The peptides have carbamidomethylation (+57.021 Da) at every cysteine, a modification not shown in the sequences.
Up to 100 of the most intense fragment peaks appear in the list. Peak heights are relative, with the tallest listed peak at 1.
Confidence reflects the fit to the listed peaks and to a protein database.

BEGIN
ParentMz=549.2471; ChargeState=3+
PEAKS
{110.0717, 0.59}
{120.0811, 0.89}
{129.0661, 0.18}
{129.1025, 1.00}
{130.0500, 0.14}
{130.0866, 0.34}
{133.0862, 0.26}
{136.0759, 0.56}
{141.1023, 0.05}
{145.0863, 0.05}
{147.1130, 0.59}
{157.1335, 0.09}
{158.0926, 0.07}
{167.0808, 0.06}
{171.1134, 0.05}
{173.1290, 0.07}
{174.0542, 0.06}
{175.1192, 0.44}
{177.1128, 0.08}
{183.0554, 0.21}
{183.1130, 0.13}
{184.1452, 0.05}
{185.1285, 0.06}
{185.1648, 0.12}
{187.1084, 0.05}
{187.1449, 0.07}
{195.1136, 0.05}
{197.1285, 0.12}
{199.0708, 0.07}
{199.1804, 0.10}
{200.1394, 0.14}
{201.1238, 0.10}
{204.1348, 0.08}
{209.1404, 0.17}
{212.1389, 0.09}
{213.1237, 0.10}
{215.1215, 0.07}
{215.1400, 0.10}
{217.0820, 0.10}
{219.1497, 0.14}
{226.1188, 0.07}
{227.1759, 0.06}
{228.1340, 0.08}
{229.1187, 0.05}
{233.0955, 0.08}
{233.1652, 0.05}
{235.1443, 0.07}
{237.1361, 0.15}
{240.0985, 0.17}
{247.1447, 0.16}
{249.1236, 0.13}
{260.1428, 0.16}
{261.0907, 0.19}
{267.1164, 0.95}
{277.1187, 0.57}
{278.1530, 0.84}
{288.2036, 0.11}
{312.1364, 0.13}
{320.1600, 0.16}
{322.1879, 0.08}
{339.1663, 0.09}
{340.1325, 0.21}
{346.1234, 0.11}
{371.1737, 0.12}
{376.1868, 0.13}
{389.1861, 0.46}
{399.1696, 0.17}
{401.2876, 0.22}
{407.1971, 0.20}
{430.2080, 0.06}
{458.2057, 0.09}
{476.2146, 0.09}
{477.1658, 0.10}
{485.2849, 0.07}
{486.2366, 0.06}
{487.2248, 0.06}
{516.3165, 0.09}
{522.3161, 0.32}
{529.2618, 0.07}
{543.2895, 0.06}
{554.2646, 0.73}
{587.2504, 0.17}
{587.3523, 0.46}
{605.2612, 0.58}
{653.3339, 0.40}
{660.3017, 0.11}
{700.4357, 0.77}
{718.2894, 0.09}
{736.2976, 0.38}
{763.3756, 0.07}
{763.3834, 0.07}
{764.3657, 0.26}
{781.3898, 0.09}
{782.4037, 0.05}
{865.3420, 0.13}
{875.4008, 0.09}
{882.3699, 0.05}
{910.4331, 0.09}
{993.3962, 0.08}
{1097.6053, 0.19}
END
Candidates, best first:
1) KMESEMEQVFEMK | secure
PTMs: none | Calculated mass: 1644.7198 Da | Bond coverage: 11 of 12 | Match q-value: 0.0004 | Neutral mass: 1644.719 Da
Annotated peaks: y1 (147.11) | y2 (278.15) | y3 (407.20) | y4 (554.26) | y5 (653.33) | y6 (781.39) | y7 (910.43) | b2 (260.14) | b3 (389.19) | b4 (476.21) | b5 (605.26) | b6 (736.30) | b7 (865.34) | b8 (993.40) | y1-H2O (129.10) | y1-NH3 (130.09) | y6-H2O (763.38) | y6-NH3 (764.37) | b3-H2O (371.17) | b4-H2O (458.21) | b5-H2O (587.25) | b6-H2O (718.29) | int ESE (346.12) | int VFE (376.19) | int MESE (477.17) | imm F (120.08)

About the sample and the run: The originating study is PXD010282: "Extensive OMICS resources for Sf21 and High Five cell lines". The study's record names Spodoptera frugiperda and Trichoplusia ni. Conditions of this sample: strain: Sf21; material: cells; extract: tryptic peptides, high pH reversed-phase prefractionated; method: MaxQuant Andromeda peak list, HCD FTMS. The peptides result from digestion with trypsin. Note that fragments of known charge are reported as if singly charged.